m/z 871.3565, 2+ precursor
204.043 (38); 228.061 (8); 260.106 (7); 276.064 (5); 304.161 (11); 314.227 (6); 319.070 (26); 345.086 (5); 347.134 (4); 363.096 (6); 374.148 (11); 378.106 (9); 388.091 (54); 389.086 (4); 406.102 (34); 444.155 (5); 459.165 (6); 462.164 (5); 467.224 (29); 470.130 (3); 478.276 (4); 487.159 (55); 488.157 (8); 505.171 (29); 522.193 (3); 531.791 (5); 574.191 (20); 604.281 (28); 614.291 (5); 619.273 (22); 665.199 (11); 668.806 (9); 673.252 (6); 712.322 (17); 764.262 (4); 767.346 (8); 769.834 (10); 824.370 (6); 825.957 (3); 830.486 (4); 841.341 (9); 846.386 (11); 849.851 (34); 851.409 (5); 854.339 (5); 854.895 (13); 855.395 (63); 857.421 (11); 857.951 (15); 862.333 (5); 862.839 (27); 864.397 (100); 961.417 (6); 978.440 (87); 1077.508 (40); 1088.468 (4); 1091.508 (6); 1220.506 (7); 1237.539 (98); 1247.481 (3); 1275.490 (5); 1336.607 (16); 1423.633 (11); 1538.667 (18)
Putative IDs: {"[Carbamyl]-C[Carbamidomethyl]DSVC[Carbamidomethyl]VNPYHYER": "99%"}
Modified residues: carbamylation on the N-terminus, carbamidomethylation on C1 and carbamidomethylation on C5; Formula: C72H104N22O25S2; Theoretical neutral mass: 1740.6984 Da; Precursor mass error: +0.0 ppm; Bond coverage: 11 of 12; Protein: Mothers against decapentaplegic homolog 4 (SMAD4, Q13485); Residues: 123-135; Order not shown by the fragments: E12-R13
Interpreted peaks: [(204.043, "b1"), (260.106, "internal VC[Carbamidomethyl]"), (304.161, "y2"), (319.070, "b2"), (374.148, "internal C[Carbamidomethyl]VN"), (378.106, "a3"), (388.091, "b3-H2O"), (406.102, "b3"), (462.164, "internal DSVC[Carbamidomethyl]"), (467.224, "y3"), (487.159, "b4-H2O"), (505.171, "b4"), (604.281, "y4"), (619.273, "y9++"), (665.199, "b5"), (668.806, "y10++"), (712.322, "y11++"), (764.262, "b6"), (767.346, "y5"), (769.834, "y12++"), (846.386, "y6-H2O"), (862.839, "precursor-NH3++"), (864.397, "y6"), (961.417, "y7-NH3"), (978.440, "y7"), (1077.508, "y8"), (1220.506, "y9-NH3"), (1237.539, "y9"), (1247.481, "a10"), (1275.490, "b10"), (1336.607, "y10"), (1423.633, "y11"), (1538.667, "y12")]

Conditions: The sample was obtained from Homo sapiens. The study examines how HER2-positive BT-474 breast cancer cells respond to the kinase inhibitor lapatinib and how kinome reprogramming and signalling rewiring arise in an established lapatinib-resistant cell line model. Proteome, kinome and phosphoproteome were profiled by mass spectrometry in three biological replicates. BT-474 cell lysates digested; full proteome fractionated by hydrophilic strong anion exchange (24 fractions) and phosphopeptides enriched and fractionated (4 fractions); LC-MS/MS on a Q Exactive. Sample details: strain: BT-474; material: cultured breast cancer cells; extract: full proteome, hydrophilic strong anion exchange fractionation; fraction: 17. Proteins were cut into peptides with trypsin. Fragmentation used: HCD.